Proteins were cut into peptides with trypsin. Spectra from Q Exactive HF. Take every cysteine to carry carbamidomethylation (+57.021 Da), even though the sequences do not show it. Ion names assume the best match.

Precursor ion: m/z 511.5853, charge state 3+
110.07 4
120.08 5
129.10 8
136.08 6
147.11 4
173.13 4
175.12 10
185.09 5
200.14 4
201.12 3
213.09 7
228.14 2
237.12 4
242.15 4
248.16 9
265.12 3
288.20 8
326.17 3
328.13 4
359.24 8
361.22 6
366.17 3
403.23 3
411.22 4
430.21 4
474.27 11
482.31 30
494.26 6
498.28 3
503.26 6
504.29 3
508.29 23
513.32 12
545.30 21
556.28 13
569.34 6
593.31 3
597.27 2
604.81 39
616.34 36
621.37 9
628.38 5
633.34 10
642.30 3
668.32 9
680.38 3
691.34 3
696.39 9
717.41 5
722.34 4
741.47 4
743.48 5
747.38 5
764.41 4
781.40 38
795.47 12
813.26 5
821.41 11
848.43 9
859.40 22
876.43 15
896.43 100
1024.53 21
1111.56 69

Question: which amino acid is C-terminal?
That is arginine (R).

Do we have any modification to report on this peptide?
No, none to report.

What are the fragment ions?
y1 (175.12), y2 (288.20), y3 (359.24), y4 (474.27), y5 (545.30), y6 (616.34), y7 (747.38), y8 (848.43), b2 (242.15)

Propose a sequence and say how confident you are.
IQNDVDTMAADALR (prob. 0.99)
Looks chimeric with: DPIPSKDCLFSVR, charge 3, m/z 511.93; its peaks: b2 (213.09), b3 (326.17), y3 (361.22), y4 (508.29), y5 (621.37), y6 (781.40), y7 (896.43), y8 (1024.53), y9 (1111.56)